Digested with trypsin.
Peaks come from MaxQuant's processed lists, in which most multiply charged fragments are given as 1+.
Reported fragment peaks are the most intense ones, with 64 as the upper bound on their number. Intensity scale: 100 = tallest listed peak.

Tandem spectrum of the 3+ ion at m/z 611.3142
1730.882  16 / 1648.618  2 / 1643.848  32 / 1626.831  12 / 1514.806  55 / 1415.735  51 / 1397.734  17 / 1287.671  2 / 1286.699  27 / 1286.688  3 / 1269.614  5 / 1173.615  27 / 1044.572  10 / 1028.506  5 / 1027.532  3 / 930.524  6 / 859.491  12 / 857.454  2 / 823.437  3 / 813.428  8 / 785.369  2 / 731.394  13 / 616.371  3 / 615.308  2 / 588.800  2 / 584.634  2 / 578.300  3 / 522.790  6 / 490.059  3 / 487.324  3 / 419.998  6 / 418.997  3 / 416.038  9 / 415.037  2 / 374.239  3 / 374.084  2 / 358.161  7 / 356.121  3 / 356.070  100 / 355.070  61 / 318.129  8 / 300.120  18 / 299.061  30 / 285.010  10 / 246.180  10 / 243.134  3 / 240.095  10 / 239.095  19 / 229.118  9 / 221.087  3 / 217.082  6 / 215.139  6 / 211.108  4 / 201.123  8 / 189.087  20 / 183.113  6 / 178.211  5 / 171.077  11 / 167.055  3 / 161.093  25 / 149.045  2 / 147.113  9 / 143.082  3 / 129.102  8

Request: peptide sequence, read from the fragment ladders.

The neutral mass of the precursor (m/z 611.3142, 3+) is 1830.921 Da.

Reading from the C-terminal end, the y series starts at water plus a proton (19.018):
y1 147.113: +128.095 = K
y2 246.180: +99.067 = V
y3 374.239: +128.059 = Q
y4 487.324: +113.085 = L/I
y5 616.371: +129.047 = E
y6 731.394: +115.023 = D
y7 859.491: +128.097 = K
y8 930.524: +71.033 = A
y9 1044.572: +114.048 = N
y10 1173.615: +129.043 = E
y11 1286.699: +113.084 = L/I
y12 1415.735: +129.036 = E
y13 1514.806: +99.071 = V
y14 1643.848: +129.042 = E
y15 1730.882: +87.034 = S
The last y ion falls 101.05 short of MH+, which corresponds to T

Beginning at a proton (1.007), read the b ions from the N-terminus:
b2 189.087: +188.080 = a gap, perhaps G + M, or S + T
b3 318.129: +129.042 = E

Calculated mass 1830.921 Da; matched peptide TSEVEIENAKDEIQVK. The masses do not tell L from I, so that choice is not read from the ladders.

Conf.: firm, 99%
Fragment matches: y_1 147.11, y_2 246.18, y_3 374.24, y_4 487.32, y_5 616.37, y_6 731.39, y_7 859.49, y_8 930.52, y_9 1044.57, y_9(2+) 522.79, y_10 1173.62, y_11 1286.70, y_12 1415.74, y_13 1514.81, y_14 1643.85, y_15 1730.88, b_2 189.09, b_3 318.13, y_1-H2O 129.10, y_9-NH3 1027.53, y_10-H2O(2+) 578.30, y_12-H2O 1397.73, y_14-NH3 1626.83, y_14-H2O(2+) 813.43, b_2-H2O 171.08, b_3-H2O 300.12, b_14-NH3(2+) 785.37, a_2 161.09, int. EV-CO 201.12, int. EV-H2O 211.11, int. EI-CO 215.14, int. SE 217.08, int. EV 229.12, int. EI 243.13, int. EVE 358.16